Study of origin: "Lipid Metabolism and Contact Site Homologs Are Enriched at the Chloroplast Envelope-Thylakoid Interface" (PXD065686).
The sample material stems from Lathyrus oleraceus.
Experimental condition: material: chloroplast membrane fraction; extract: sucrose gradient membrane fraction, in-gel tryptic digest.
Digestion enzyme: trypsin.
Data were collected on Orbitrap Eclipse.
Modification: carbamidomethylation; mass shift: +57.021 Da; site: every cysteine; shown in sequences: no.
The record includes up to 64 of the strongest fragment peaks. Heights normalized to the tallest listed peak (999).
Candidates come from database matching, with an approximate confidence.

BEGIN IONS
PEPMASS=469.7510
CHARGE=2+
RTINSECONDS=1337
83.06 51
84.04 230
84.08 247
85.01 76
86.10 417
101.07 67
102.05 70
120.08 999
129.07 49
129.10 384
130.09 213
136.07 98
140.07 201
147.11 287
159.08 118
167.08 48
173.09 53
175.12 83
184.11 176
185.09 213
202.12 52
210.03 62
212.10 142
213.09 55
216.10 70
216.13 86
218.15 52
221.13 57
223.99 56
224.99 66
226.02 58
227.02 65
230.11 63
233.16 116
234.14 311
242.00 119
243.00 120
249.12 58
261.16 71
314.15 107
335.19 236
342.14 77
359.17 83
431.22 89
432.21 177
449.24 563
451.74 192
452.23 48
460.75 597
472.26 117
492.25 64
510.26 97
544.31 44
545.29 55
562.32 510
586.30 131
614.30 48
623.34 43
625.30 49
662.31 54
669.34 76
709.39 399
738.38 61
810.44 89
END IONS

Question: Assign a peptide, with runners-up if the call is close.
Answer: QTFLNTSK
Confidence: near certain, 99%
Other possibilities: none close

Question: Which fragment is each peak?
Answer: imm(Q-NH3) = 84.04; imm(K-NH3) = 84.08; imm(L/I) = 86.10; a1 = 101.07; imm(F) = 120.08; y1-H2O = 129.10; y1-NH3 = 130.09; y1 = 147.11; a2 = 202.12; b2-H2O = 212.10; b2-NH3 = 213.09; int(NT) = 216.10; y2-H2O = 216.13; int(TF-CO) = 221.13; b2 = 230.11; int(FL-CO) = 233.16; y2 = 234.14; int(TF) = 249.12; int(FL) = 261.16; y3 = 335.19; b3-H2O = 359.17; y4-H2O = 431.22; y4-NH3 = 432.21; y4 = 449.24; precursor-H2O(2+) = 460.75; b4-H2O = 472.26; y5-H2O = 544.31; y5 = 562.32; b5-H2O = 586.30; y6 = 709.39; y7 = 810.44

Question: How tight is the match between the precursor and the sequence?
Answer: That is an error of +0.6 ppm, since the calculated m/z is 469.7507.

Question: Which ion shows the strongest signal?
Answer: It is imm(F) at m/z 120.08: the immonium ion of phenylalanine.

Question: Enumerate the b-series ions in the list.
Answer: b2.